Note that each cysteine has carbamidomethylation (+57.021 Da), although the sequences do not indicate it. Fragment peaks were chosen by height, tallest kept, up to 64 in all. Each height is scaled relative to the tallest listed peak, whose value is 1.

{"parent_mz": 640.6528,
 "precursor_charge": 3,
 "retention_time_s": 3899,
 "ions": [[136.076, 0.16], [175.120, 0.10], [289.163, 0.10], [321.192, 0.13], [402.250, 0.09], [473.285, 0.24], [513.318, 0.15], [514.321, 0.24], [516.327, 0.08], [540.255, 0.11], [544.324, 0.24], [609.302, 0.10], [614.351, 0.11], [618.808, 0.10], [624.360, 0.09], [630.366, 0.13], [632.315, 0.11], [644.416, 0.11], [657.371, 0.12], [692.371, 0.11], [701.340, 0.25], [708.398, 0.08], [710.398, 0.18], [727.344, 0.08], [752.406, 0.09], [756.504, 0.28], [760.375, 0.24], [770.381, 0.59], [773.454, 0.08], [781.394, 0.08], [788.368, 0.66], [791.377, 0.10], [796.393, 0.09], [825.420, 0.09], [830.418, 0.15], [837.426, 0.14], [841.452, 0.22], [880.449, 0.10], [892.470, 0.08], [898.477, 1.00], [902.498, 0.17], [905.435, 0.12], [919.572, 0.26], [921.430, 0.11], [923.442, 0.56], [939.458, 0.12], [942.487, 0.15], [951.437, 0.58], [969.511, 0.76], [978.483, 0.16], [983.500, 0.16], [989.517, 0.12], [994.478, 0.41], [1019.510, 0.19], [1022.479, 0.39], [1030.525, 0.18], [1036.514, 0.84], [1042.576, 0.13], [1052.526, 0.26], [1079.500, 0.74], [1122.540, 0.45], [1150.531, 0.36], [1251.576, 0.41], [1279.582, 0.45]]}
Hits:
#1 GRPEFNSYAGAEPAAIGGR (confident)
Calculated monoisotopic mass: 1918.9286 Da; Precursor error: +4.2 ppm; Intensity explained: 58%; Backbone bonds with an ion: 12 of 18; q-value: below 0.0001; Protein: DEAH-box RNA/DNA helicase, putative (BN1205_009850, B9QI34); Location: 1913-1931; Protein's organism: Toxoplasma gondii; Order not fixed by the main ion series: G1-N6
Explained peaks: 136.076 = imm(Y) | 175.120 = y1 | 289.163 = y3 | 321.192 = y7²⁺ | 402.250 = y4 | 473.285 = y5 | 540.255 = b10²⁺ | 544.324 = y6 | 701.340 = b6 | 752.406 = y8-H2O | 760.375 = a7 | 788.368 = b7 | 796.393 = y16-H2O²⁺ | 841.452 = y9 | 898.477 = y10 | 923.442 = y18-NH3²⁺ | 951.437 = b8 | 969.511 = y11 | 994.478 = a9 | 1022.479 = b9 | 1079.500 = b10 | 1122.540 = a11 | 1150.531 = b11 | 1251.576 = a12 | 1279.582 = b12

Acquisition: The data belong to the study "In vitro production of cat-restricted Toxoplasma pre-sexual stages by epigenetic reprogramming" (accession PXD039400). The study covers Homo sapiens and Toxoplasma gondii RH. Sample details: strain: RH AP2XII-1 mAID / AP2XI-2 mAID; material: infected human foreskin fibroblast cells; genotype: AP2XII-1 and AP2XI-2 conditional double knockdown (auxin-inducible degron); treatment: indole-3-acetic acid (AP2 depletion); time: 48 h; medium: DMEM with 10% fetal bovine serum. Protease: trypsin. Instrument of acquisition: Q Exactive HF.